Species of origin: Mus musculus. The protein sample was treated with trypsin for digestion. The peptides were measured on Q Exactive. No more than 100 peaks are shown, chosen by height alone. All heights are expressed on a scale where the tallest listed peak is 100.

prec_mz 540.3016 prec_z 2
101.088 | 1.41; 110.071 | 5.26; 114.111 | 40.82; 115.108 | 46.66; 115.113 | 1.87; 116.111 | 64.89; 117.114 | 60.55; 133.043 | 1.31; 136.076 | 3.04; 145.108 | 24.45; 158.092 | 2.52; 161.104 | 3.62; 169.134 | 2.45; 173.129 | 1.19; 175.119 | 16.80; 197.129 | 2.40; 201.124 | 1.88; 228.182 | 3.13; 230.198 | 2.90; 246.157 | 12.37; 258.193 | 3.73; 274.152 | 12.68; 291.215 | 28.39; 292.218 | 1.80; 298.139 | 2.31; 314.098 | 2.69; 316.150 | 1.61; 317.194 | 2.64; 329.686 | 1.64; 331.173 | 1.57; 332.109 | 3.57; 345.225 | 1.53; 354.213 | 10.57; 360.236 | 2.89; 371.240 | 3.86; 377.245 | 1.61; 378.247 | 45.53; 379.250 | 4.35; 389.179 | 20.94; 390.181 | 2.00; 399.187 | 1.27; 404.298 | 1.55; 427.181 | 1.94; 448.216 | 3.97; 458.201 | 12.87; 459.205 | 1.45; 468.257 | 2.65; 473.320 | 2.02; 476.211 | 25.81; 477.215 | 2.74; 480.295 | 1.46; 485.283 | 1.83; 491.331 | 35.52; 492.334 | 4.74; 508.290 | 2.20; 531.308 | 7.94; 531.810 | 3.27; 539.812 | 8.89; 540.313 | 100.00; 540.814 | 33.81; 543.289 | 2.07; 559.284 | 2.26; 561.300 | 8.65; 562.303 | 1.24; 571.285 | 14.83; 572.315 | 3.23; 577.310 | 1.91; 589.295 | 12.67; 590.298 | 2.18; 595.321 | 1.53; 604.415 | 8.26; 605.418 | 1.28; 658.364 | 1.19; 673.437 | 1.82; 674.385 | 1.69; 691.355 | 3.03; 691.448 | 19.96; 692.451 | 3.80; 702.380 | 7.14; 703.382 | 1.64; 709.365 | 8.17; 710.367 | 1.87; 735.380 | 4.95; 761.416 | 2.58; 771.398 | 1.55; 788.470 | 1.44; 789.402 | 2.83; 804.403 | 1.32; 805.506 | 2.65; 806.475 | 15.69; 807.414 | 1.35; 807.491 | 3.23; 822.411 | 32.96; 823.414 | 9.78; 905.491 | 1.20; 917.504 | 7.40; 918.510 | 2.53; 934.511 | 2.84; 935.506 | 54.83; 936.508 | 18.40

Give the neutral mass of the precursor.
(m/z − 1.00728) × 2 = 1078.589 Da.

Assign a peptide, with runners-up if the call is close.
[iTRAQ4plex]-ISYSNPVR - near certain

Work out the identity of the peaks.
175.119: y1
371.240: y3
485.283: y4
572.315: y5
735.380: y6
822.411: y7
258.193: b1
345.225: b2
508.290: b3
595.321: b4
709.365: b5
905.491: b7
158.092: y1-NH3
354.213: y3-NH3
468.257: y4-NH3
804.403: y7-H2O
577.310: b4-H2O
691.355: b5-H2O
230.198: a1
480.295: a3
136.076: imm(Y)
145.108: intact tag
114.111: reporter ion
115.108: reporter ion
115.113: reporter ion
116.111: reporter ion
117.114: reporter ion
710.367: b5 iso1
823.414: y7 iso1

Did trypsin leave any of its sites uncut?
Zero.